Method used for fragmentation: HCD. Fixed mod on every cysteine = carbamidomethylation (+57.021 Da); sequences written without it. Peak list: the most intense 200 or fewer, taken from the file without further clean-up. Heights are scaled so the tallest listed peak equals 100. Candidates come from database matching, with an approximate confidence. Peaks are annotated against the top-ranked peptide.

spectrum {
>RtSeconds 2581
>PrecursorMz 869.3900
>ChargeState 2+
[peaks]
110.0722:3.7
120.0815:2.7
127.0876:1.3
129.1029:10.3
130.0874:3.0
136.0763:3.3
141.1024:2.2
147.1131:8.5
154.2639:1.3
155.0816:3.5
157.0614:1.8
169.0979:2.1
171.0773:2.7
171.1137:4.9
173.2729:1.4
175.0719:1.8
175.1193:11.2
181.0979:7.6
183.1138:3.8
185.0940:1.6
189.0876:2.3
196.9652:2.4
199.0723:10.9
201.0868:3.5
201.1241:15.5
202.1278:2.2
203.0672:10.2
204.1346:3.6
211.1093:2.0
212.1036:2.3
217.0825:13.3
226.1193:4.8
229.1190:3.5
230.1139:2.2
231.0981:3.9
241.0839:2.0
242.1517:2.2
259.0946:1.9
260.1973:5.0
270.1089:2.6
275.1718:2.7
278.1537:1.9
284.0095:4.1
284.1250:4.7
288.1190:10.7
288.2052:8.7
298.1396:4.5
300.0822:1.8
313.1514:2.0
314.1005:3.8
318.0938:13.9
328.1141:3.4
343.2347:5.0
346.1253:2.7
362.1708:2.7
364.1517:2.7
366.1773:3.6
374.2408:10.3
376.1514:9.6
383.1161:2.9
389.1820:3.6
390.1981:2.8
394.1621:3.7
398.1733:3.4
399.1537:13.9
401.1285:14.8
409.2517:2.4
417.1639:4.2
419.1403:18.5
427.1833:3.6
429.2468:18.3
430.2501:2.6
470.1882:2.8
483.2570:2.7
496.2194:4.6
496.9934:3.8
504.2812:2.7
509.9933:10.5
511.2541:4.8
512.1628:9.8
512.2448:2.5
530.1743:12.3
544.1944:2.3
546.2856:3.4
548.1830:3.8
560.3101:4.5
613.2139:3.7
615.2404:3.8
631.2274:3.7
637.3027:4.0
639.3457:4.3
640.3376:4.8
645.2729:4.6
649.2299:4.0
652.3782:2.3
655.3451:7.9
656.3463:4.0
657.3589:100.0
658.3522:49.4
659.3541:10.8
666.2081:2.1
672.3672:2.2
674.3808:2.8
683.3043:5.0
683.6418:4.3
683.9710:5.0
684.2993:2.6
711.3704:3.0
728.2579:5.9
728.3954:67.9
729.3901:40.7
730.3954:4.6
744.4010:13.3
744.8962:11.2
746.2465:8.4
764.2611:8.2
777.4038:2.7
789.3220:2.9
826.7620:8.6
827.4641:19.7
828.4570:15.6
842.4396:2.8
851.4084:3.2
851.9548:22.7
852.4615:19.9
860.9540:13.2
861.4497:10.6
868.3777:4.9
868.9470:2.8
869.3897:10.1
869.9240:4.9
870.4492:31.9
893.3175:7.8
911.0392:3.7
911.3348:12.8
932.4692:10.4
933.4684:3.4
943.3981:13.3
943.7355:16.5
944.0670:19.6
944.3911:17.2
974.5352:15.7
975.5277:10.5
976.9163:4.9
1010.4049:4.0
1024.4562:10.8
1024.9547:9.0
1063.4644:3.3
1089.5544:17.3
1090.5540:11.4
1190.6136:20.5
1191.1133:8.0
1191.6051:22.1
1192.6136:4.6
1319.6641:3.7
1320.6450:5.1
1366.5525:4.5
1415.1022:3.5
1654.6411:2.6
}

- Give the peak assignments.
  y1 (147.1131) | y2 (260.1973) | y3 (374.2408) | y5 (560.3101) | y6 (657.3589) | y7 (728.3954) | y8 (827.4641) | y9 (974.5352) | y10 (1089.5544) | y11 (1190.6136) | y12 (1319.6641) | b2 (203.0672) | b3 (318.0938) | b4 (419.1403) | b5 (548.1830) | b6 (649.2299) | b7 (764.2611) | b8 (911.3348) | b9 (1010.4049) | y1-H2O (129.1029) | y1-NH3 (130.0874) | y6-H2O (639.3457) | y6-NH3 (640.3376) | y7-NH3 (711.3704) | b3-H2O (300.0822) | b4-H2O (401.1285) | b5-H2O (530.1743) | b6-H2O (631.2274) | b7-H2O (746.2465) | b8-H2O (893.3175) | a2 (175.0719) | internal PG-CO (127.0876) | internal AP-CO (141.1024) | internal PG (155.0816) | internal AP (169.0979) | internal VA (171.1137) | internal DT-CO (189.0876) | internal DT-H2O (199.0723) | internal DT (217.0825) | internal APG (226.1193) | internal TE (231.0981) | internal PGE (284.1250) | internal DTE-H2O (328.1141) | internal DTE (346.1253) | internal DFV (362.1708) | internal TDF (364.1517) | internal PGENL (511.2541) | immonium F (120.0815) | y10 13C (1090.5540)

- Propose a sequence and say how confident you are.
  1. SDDTETDFVAPGENLK: highly likely, 90%

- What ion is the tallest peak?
  m/z 657.3589 represents y6, namely the last 6 residues (PGENLK), charge 1+.

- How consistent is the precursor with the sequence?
  Since the calculated m/z is 869.3943, the error works out to -5.0 ppm.

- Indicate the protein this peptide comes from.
  Eukaryotic peptide chain release factor GTP-binding subunit ERF3B (GSPT2, Q8IYD1), residues 477 to 492.